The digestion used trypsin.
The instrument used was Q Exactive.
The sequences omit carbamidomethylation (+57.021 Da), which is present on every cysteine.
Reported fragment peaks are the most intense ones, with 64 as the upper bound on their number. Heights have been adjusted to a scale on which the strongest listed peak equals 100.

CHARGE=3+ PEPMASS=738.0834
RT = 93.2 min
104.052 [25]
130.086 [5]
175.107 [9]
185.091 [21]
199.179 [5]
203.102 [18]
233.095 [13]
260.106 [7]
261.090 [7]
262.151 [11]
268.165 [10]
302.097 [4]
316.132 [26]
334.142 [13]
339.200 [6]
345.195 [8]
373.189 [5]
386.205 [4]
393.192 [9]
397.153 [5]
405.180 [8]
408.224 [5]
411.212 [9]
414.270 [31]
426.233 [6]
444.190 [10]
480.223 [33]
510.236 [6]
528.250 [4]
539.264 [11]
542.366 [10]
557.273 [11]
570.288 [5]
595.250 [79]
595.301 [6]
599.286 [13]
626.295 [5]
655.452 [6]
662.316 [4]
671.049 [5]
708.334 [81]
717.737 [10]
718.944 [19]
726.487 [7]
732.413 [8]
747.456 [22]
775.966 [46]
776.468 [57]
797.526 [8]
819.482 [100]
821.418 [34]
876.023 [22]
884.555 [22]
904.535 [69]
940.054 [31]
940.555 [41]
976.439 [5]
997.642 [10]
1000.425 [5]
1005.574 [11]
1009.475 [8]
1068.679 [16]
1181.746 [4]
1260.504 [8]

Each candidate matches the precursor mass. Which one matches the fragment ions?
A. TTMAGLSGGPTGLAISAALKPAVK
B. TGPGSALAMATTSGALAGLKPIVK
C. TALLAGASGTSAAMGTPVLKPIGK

Answer: A, TTMAGLSGGPTGLAISAALKPAVK. The counts of b and y ions that match are 20 for A, 0 for B and 3 for C.

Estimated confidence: 99%
Peak annotations:
* 104.052 = imm M
* 130.086 = y1-17
* 175.107 = a2
* 185.091 = b2-18
* 203.102 = b2
* 233.095 = int TM
* 260.106 = int MAG
* 268.165 = int PAV
* 316.132 = b3-18
* 334.142 = b3
* 373.189 = int MAGL
* 405.180 = b4
* 414.270 = y4
* 444.190 = b5-18
* 542.366 = y5
* 557.273 = b6-18
* 655.452 = y6
* 662.316 = b7
* 718.944 = y15(2+)
* 726.487 = y7
* 732.413 = precursor-17(3+)
* 747.456 = y16(2+)
* 775.966 = y17(2+)
* 776.468 = y17(2+) M+1
* 797.526 = y8
* 819.482 = y18(2+)
* 876.023 = y19(2+)
* 884.555 = y9
* 904.535 = y20(2+)
* 940.054 = y21(2+)
* 940.555 = y21(2+) M+1
* 997.642 = y10
* 1005.574 = y22(2+)
* 1068.679 = y11